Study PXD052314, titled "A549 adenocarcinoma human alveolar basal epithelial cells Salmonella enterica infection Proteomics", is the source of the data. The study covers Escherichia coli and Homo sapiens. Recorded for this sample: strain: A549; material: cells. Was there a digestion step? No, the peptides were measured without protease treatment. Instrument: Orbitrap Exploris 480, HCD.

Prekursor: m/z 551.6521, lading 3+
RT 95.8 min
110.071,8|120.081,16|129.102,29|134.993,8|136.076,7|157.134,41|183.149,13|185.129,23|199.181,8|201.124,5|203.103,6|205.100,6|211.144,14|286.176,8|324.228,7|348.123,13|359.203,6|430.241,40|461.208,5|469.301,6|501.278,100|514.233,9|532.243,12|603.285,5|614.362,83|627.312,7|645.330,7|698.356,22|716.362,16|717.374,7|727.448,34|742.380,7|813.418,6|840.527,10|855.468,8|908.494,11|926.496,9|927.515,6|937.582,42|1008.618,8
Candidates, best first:
#1 ALTMDLAPLLLAARSP | secure
From protein: UPF0598 protein C8orf82 (C8orf82, Q6P1X6)
Protein positions: 201-216
Observed mass: 1651.934 Da
Peak labels:
157.134  a2
183.149  int(PL-CO)
185.129  b2
203.103  y2
211.144  int(PL)
286.176  b3
324.228  int(PLL)
348.123  int(TMD)
359.203  y3
430.241  y4
461.208  int(LTMD)
469.301  y9++
501.278  y5
514.233  b5-H2O
532.243  b5
614.362  y6
627.312  b6-H2O
645.330  b6
698.356  b7-H2O
716.362  b7
727.448  y7
813.418  b8
840.527  y8
908.494  b9-H2O
926.496  b9
937.582  y9
1008.618  y10